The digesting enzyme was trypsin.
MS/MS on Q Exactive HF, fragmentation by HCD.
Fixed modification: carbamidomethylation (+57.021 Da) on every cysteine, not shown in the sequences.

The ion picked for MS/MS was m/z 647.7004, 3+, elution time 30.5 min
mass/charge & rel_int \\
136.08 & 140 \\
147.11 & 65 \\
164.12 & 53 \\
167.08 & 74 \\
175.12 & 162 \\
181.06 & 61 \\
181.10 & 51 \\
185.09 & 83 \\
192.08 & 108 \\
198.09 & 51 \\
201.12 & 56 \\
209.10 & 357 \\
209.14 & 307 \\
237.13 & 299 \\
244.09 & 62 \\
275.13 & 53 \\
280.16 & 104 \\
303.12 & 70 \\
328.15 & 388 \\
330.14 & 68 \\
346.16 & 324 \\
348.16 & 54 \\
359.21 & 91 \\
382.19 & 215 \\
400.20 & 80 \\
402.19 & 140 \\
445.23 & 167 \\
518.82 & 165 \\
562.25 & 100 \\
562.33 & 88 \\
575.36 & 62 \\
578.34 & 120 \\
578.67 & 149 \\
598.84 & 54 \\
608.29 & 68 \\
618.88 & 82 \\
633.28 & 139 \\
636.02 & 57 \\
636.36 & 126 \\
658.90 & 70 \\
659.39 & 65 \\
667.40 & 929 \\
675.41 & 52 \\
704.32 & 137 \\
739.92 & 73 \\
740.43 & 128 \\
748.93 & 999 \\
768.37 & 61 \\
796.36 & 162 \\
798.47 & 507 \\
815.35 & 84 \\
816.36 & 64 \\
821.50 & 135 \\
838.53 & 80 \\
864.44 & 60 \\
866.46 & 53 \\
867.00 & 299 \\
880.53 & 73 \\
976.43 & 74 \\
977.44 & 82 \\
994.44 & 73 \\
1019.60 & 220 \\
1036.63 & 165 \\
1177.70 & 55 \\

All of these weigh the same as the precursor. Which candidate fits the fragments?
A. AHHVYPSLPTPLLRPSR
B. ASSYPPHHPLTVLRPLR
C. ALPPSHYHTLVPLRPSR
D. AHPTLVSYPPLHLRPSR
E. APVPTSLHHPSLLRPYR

AHHVYPSLPTPLLRPSR, listed as A. Matches among the b and y ions: 15 for A, 1 for B, 2 for C, 4 for D and 1 for E.

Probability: 99%
Annotation: 175.12 = y1 +R, 359.21 = y3 +PS, 838.53 = y7, 1036.63 = y9 +PT, 518.82 = y9^2+, 575.36 = y10^2+ +L, 618.88 = y11^2+ +S, 667.40 = y12^2+ +P, 748.93 = y13^2+ +Y, 798.47 = y14^2+ +V, 867.00 = y15^2+ +H, 209.10 = b2 +AH, 346.16 = b3 +H, 445.23 = b4 +V, 608.29 = b5 +Y, 821.50 = y7-NH3, 1019.60 = y9-NH3, 658.90 = y12-NH3^2+, 739.92 = y13-H2O^2+, 740.43 = y13-NH3^2+, 328.15 = b3-H2O, 167.08 = PS-H2O internal, 185.09 = PS internal, 201.12 = SL internal, 209.14 = HV-CO internal, 237.13 = HV internal, 275.13 = HH internal, 330.14 = YPS-H2O internal, 348.16 = YPS internal, 400.20 = HVY internal, 136.08 = imm. Y